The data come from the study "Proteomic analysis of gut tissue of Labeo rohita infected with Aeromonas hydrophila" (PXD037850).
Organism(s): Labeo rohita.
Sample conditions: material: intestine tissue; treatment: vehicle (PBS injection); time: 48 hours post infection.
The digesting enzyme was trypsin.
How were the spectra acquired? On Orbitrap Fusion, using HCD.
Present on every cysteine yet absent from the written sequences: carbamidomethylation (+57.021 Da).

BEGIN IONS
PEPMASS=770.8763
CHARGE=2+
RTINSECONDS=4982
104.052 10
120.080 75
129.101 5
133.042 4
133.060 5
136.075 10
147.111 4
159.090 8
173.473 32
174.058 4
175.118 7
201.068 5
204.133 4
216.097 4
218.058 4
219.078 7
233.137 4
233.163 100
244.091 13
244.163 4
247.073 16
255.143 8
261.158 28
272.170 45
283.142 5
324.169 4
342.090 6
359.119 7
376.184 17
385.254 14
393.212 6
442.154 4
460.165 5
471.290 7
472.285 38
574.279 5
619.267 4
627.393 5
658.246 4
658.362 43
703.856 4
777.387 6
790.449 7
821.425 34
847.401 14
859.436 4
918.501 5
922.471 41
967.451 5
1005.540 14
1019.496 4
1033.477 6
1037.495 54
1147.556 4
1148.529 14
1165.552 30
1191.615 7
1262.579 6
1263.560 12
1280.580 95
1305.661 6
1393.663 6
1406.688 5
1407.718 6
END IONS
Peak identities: 175.118 (y1+ +R), 272.170 (y2+ +P), 385.254 (y3+ +L), 472.285 (y4+ +S), 658.362 (y5+ +W), 821.425 (y6+ +Y), 922.471 (y7+ +T), 1037.495 (y8+ +D), 1165.552 (y9+ +Q), 1280.580 (y10+ +D), 1393.663 (y11+ +L), 261.158 (b2+ +FL), 376.184 (b3+ +D), 619.267 (b5+ +QD), 255.143 (y2-NH3+), 1019.496 (y8-H2O+), 1148.529 (y9-NH3+), 574.279 (y9-H2O++), 1262.579 (y10-H2O+), 1263.560 (y10-NH3+), 233.163 (a2+), 216.097 (DQ-CO internal), 244.091 (DQ internal), 359.119 (DQD internal), 460.165 (DQDT internal), 120.080 (imm F), 136.075 (imm Y), 159.090 (imm W)
Call: FLDQDTYWSLPR
Match confidence: 99%
Modifications: none | Formula: C72H101N17O21 | Bonds covered: 11 of 11 | Neutral mass: 1539.738 Da | Order not fixed by the main ion series: none